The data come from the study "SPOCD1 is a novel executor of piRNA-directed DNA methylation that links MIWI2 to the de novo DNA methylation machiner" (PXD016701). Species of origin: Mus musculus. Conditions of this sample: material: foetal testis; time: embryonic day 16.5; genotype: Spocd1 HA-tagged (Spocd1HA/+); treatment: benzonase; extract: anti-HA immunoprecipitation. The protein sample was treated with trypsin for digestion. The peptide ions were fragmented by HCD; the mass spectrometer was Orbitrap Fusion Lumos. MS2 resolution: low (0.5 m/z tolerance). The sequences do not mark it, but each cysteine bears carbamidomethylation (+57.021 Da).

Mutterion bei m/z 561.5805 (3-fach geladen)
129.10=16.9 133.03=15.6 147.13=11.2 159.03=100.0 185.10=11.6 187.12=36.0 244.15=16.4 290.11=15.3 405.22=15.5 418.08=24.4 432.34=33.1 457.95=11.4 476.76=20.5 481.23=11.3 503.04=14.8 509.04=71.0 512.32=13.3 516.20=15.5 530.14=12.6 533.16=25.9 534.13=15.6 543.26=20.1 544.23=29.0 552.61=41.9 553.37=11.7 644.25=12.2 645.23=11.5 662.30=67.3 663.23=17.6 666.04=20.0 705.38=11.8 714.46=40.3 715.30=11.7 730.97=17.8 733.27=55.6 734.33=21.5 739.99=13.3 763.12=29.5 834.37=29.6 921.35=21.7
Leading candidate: SVCEQGTSTAEQNSGK
Conf.: 99%
Close rivals: none
Modified residues: only the fixed ones | Molecular formula: C64H107N21O30S | Calculated monoisotopic mass: 1681.7213 Da | Precursor mass error: -1.0 ppm | Intensity explained: 47% | Bonds covered: 8 of 15 | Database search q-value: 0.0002 | Precursor neutral mass: 1681.720 Da | Order not fixed by the main ion series: S1-V2, C3-T7, N13-G15
Peak labels: y1-H2O (129.10), y1 (147.13), a2 (159.03), b2 (187.12), y4 (405.22), y8++ (418.08), y5-NH3 (516.20), y5 (533.16), y6-H2O or b6-NH3 (644.25), y6 (662.30), y6 M+1 (663.23), y7 (733.27), y7 M+1 (734.33), y8 (834.37), y9 (921.35)